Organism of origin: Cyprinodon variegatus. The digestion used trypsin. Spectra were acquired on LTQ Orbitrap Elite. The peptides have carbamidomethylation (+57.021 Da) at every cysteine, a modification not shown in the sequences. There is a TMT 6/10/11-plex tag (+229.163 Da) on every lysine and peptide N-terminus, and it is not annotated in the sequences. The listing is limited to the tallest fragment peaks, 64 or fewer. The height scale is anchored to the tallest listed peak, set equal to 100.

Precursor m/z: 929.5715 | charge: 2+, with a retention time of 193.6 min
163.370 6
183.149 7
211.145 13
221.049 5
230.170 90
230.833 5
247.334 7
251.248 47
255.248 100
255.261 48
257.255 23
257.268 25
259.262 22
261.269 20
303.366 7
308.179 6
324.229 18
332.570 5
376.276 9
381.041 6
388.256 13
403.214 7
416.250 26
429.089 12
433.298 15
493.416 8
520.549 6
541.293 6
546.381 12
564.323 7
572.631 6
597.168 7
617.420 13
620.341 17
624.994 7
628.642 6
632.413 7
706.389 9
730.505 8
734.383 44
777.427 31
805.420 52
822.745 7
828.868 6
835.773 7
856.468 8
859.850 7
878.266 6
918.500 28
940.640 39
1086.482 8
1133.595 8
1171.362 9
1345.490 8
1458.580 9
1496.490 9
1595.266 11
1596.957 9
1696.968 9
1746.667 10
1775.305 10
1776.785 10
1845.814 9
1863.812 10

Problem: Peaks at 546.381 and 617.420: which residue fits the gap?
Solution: The gap equals 71.039 and corresponds to alanine (A), which has a residue mass of 71.037.

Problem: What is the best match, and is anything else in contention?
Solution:
  WFGNAIPLLALGK, secure, 99%

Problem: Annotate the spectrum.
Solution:
230.170,whole tag
805.420,b5
734.383,b4
940.640,y7
777.427,a5
918.500,b6
416.250,b1
324.229,int. IPL
620.341,b3
433.298,y2
617.420,y4
388.256,a1
546.381,y3
376.276,y1
706.389,a4
730.505,y5

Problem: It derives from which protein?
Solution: NADH dehydrogenase [ubiquinone] 1 alpha subcomplex subunit 9, mitochondrial (A0A3Q2CG46), residues 224 to 236; the same sequence is also encoded elsewhere (other genes: 1).

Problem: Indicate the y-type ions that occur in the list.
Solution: y1, y2, y3, y4, y5 and y7.